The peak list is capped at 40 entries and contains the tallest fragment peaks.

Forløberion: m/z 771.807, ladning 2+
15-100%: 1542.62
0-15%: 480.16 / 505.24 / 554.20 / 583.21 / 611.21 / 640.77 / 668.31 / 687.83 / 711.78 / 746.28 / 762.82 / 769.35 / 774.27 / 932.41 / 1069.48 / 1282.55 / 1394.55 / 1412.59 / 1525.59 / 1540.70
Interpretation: MMN[Ammonia-loss]GGHYTYSENR
Certainty: 0.70
Also possible: other - 0.30
Ions assigned:
- y4, 505.24
- y5, 668.31
- y6, 769.35
- y7, 932.41
- y8, 1069.48
- y11(2+), 640.77
- b6, 611.21
- b7, 774.27
- y12-17, 1394.55
- b10-18(2+), 554.20
- a6, 583.21
- a7, 746.28
- prec-18(2+), 762.82
- prec, 1542.62

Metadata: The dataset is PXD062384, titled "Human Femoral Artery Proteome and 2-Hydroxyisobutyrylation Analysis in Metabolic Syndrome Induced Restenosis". The sample was prepared from Homo sapiens. The study examines how metabolic syndrome relates to restenosis after stenting in peripheral arterial disease, profiling the proteome and lysine 2-hydroxyisobutyrylation (Khib) in human femoral artery tissue. Whole-proteome and Khib-modified peptide analyses were performed on restenotic vessels from patients with and without metabolic syndrome. Proteolysis: trypsin. Instrument for these spectra: timsTOF Pro. The peak lists were processed by MaxQuant, which moves fragments of known charge to their 1+ m/z.